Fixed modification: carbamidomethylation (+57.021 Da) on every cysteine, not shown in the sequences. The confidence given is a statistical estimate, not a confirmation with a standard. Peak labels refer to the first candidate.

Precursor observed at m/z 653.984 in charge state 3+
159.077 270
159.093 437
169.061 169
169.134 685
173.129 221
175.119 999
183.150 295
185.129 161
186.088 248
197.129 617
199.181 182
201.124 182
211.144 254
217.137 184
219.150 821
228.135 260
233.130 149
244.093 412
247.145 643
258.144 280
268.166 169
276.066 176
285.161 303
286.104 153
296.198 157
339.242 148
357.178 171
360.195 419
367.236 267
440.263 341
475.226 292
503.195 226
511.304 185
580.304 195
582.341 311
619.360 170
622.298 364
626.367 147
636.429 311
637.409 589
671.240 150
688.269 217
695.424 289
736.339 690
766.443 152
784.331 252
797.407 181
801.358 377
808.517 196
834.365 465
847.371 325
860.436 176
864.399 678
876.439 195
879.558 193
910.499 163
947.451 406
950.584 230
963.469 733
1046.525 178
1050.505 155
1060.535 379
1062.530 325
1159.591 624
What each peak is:
b2-17: 169.061
y1: 175.119
b2: 186.088
internal PVV: 296.198
y3: 360.195
y4: 475.226
internal CDLN: 503.195
y10(2+): 580.304
y5: 622.298
b6-17: 671.240
b6: 688.269
y6: 736.339
b7-17: 784.331
b7: 801.358
y7-17: 847.371
y7: 864.399
y8: 963.469
y9: 1062.530
y10: 1159.591
Possible sequences:
  GQCDLNIPVVQNFDANR (confident)
Formula: C82H130N26O28S
Bonds covered: 11 of 16
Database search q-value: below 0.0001
Neutral mass: 1958.930 Da

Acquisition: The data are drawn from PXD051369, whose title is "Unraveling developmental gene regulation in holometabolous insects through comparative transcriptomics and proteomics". Origin (species): Bombyx mori. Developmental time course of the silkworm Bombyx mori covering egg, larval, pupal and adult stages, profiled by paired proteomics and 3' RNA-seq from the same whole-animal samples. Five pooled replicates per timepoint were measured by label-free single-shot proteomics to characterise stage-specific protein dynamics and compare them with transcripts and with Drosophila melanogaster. Sample conditions: material: whole animal; time: pupa, day 3 post-pupation; stage: pupa. Digestion protease: trypsin. The spectra come from Orbitrap Exploris 480, and fragmentation was by HCD.